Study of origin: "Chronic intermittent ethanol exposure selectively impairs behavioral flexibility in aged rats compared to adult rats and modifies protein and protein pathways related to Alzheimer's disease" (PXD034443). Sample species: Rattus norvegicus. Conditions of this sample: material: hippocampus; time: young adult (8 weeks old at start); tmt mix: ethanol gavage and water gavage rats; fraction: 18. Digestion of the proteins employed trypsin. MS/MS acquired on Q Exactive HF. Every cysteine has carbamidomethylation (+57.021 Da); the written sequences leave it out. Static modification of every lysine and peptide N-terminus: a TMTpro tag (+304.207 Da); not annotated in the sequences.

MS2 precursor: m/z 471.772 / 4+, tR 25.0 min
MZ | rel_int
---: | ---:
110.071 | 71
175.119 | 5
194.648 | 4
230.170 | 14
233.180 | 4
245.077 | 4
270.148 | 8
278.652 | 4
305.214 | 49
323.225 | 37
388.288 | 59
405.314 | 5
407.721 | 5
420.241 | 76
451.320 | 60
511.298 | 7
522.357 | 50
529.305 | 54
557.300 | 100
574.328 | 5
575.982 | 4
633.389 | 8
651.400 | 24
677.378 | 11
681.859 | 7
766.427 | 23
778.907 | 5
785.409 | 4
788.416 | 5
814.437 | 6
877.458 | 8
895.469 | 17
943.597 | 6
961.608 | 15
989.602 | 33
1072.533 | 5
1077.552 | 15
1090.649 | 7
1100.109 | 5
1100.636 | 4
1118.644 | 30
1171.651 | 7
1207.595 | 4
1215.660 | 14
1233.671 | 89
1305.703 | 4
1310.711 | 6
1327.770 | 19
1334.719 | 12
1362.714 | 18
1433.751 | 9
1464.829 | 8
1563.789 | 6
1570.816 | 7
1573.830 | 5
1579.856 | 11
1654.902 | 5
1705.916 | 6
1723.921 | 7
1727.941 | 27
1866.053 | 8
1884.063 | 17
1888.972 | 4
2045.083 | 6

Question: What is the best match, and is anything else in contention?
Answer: N[Deamidated]HKEDEAK, probability 0.99

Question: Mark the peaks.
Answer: 110.07 imm. H | 245.08 ED internal | 270.15 b2-H2O++ | 305.21 cleaved tag | 420.24 b1 | 451.32 y1 | 522.36 y2 | 529.31 a2 | 557.30 b2 | 633.39 y3-H2O | 651.40 y3 | 677.38 KED internal | 681.86 b6++ | 766.43 y4 | 814.44 HKED internal | 877.46 y5-H2O | 895.47 y5 | 961.61 a3 | 989.60 b3 | 1090.65 a4 | 1100.64 b4-H2O | 1118.64 b4 | 1215.66 b5-H2O | 1233.67 b5 | 1327.77 y6 | 1334.72 a6 | 1362.71 b6 | 1433.75 b7 | 1464.83 y7 | 1884.06 parent

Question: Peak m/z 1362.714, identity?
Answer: mz=1362.714; ion=b6; description=the first 6 residues (NHKEDE), charge 1+

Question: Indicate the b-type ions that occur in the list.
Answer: b1, b2, b3, b4, b5, b6 and b7.

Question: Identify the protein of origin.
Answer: AP-3 complex subunit delta-1 (Ap3d1, F7F0K5), residues 27 to 34.